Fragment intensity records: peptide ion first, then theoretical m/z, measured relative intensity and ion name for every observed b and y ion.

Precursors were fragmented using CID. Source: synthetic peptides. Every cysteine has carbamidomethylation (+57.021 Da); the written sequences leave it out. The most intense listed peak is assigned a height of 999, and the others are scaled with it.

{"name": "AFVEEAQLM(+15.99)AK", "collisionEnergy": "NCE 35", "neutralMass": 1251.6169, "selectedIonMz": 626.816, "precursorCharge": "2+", "mass": [218.150,219.113,318.181,365.185,447.224,468.229,478.269,517.763,576.266,591.297,606.328,647.304,677.365,775.362,806.408,888.446,935.450,1034.519,1035.482,1106.519], "I": [110,240,240,490,220,20,589,889,350,90,519,260,699,390,689,480,999,450,470,190], "label": ["y2+","b2+","b3+","y3+","b4+","y8++","y4+","y9++","b5+","y10++","y5+","b6+","y6+","b7+","y7+","b8+","y8+","y9+","b9+","b10+"]}

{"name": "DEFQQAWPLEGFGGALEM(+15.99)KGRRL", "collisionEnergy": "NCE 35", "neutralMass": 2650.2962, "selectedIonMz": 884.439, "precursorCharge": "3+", "mass": [392.145,444.304,520.204,573.824,602.335,648.262,704.380,719.299,768.901,776.456,825.443,873.970,905.379,967.009,1002.432,1066.557,1130.586,1204.121], "I": [40,20,30,20,10,40,80,130,20,10,30,769,70,999,639,430,120,60], "label": ["b3+","y3+","b4+","y10++","y11++","b5+","y13++","b6+","y14++","y6+","y15++","y16++","b7+","y17++","b8+","y19++","y20++","y21++"]}

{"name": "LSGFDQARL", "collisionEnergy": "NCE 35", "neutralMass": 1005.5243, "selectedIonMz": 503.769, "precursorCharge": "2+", "mass": [201.123,244.153,258.145,288.203,301.666,359.240,375.201,403.711,405.213,438.222,447.227,487.299,520.240,602.326,648.299,719.336,749.394,806.416,875.437,893.448], "I": [230,10,30,130,10,200,40,140,80,320,270,380,240,589,80,70,150,999,90,300], "label": ["b2+","y4++","b3+","y2+","y5++","y3+","y6++","y7++","b4+","b8++","y8++","y4+","b5+","y5+","b6+","b7+","y6+","y7+","b8+","y8+"]}

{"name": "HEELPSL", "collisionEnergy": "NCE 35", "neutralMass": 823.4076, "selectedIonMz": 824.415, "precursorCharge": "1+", "mass": [267.109,316.187,396.151,429.271,509.235,558.313,606.288,687.356,693.320], "I": [130,100,200,50,999,20,50,20,140], "label": ["b2+","y3+","b3+","y4+","b4+","y5+","b5+","y6+","b6+"]}